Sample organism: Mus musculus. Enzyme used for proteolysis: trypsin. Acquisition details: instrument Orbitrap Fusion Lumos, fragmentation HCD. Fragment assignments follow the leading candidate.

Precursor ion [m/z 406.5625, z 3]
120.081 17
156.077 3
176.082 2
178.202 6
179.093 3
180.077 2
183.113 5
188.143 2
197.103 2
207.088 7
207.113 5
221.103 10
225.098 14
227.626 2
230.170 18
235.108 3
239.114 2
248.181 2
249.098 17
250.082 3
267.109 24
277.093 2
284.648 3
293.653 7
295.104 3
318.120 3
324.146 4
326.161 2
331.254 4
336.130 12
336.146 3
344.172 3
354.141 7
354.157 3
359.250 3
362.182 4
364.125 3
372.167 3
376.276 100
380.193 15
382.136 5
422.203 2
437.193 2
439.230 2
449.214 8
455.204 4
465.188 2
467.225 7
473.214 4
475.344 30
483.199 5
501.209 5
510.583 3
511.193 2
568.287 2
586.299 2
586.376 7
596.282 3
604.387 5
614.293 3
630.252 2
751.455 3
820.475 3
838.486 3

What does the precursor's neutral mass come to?
Neutral mass: 1216.666 Da; formula: (m/z − 1.00728) × 3.

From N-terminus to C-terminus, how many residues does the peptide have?
Residues: 8.

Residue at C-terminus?
Lysine (K)

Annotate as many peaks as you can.
y1 +K[+229.1629] 376.276; y2 +V 475.344; y3 +E 604.387; y4 +F 751.455; y5 +S 838.486; b3 +IEH 380.193; b4 +S 467.225; b5 +F 614.293; y1-NH3 359.250; y3-H2O 586.376; y5-H2O 820.475; b3-H2O 362.182; b4-H2O 449.214; b5-H2O 596.282; a4 439.230; a5 586.299; internal HS-CO 197.103; internal HS-H2O 207.088; internal SF-CO 207.113; internal HS 225.098; internal SF 235.108; internal EH-CO 239.114; internal EH-H2O 249.098; internal EH 267.109; internal EHS-H2O 336.130; internal EHS 354.141; internal HSF-H2O 354.157; internal HSF 372.167; internal EHSF 501.209; immonium F 120.081; intact tag 230.170

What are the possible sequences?
  IEHSFEVK[+229.1629] - 99%

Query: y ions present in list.
y1, y2, y3, y4 and y5.